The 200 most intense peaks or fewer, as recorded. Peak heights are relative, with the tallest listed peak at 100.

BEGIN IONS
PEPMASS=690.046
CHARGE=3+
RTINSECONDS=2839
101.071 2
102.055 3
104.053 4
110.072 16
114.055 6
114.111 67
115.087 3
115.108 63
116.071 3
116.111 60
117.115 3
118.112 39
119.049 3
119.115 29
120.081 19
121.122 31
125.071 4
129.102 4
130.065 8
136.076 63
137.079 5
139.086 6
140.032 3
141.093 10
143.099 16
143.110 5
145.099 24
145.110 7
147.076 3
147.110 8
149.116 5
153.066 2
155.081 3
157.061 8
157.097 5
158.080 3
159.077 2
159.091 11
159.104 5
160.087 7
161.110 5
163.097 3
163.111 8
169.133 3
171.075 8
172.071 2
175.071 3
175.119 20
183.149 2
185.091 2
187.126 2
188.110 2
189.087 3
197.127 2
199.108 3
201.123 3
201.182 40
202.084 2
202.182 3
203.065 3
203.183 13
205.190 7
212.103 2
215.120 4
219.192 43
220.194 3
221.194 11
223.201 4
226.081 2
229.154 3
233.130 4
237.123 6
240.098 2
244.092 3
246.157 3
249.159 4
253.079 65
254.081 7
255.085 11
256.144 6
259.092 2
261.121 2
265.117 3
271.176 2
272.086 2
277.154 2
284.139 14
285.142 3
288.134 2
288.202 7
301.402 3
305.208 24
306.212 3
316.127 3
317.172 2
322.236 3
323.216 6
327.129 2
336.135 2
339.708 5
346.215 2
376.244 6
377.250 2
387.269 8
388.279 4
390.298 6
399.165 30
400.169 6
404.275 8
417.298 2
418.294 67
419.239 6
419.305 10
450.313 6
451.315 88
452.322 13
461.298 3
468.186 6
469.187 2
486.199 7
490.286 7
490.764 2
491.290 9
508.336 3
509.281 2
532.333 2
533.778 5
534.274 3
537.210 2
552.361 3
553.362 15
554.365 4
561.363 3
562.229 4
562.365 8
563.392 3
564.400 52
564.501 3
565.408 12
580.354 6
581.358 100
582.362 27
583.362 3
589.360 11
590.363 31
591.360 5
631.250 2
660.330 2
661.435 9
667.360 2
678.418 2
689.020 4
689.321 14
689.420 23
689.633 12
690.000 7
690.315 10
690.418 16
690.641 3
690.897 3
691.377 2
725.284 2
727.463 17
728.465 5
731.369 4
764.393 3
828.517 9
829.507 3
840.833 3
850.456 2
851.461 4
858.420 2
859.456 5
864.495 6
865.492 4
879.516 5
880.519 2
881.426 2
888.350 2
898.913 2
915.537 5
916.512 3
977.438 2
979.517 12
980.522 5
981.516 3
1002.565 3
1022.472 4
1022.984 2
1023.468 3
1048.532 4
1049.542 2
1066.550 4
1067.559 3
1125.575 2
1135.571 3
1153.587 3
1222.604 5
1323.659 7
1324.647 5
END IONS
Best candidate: [iTRAQ8plex]-LYPWDSSSTYIK[iTRAQ8plex]
Certainty: 99%
Calculated monoisotopic mass: 2067.1138 Da
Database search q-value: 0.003
From protein: aconitate hydratase (C7M84_008643, A0A3R7P1M2)
Taxon: Penaeus vannamei
Explained peaks: reporter (114.111), reporter (115.108), reporter (116.111), reporter (117.115), reporter (118.112), reporter (119.115), reporter (121.122), immonium Y (136.076), immonium Y isotope (137.079), int. SS-CO (147.076), int. SS-H2O (157.061), immonium W (159.091), int. ST-H2O (171.075), int. SS (175.071), int. ST (189.087), int. DS (203.065), int. YP-CO (233.130), int. TY-CO (237.123), int. YI-CO (249.159), int. PW-CO (256.144), int. YP (261.121), int. TY (265.117), int. YI (277.154), int. PW (284.139), int. PW isotope (285.142), a1 (390.298), int. PWD (399.165), int. PWD isotope (400.169), b1 (418.294), y1 (451.315), y1 isotope (452.322), int. PWDS (486.199), a2 (553.362), a2 isotope (554.365), int. YPWD (562.229), y2 (564.400), y2 isotope (565.408), b2 (581.358), b2 isotope (582.362), b2 2nd isotope (583.362), b3 (678.418), y3 (727.463), y3 isotope (728.465), y4 (828.517), b4 (864.495), b4 isotope (865.492), y5 (915.537), b5 (979.517), b5 isotope (980.522), y6 (1002.565), b6-H2O (1048.532), b6-H2O isotope (1049.542), b6 (1066.550), b6 isotope (1067.559), b7-H2O (1135.571), b7 (1153.587), b8-H2O (1222.604), b9-H2O (1323.659)

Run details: The sample analysed here came from Penaeus vannamei. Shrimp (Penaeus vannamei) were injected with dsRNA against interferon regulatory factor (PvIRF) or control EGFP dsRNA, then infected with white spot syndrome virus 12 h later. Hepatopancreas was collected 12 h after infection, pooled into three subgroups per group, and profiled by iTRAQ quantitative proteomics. Recorded for this sample: material: hepatopancreas; treatment: white spot syndrome virus infection; time: 12 h post infection. Proteolysis: trypsin. The mass spectrometer was Q Exactive HF.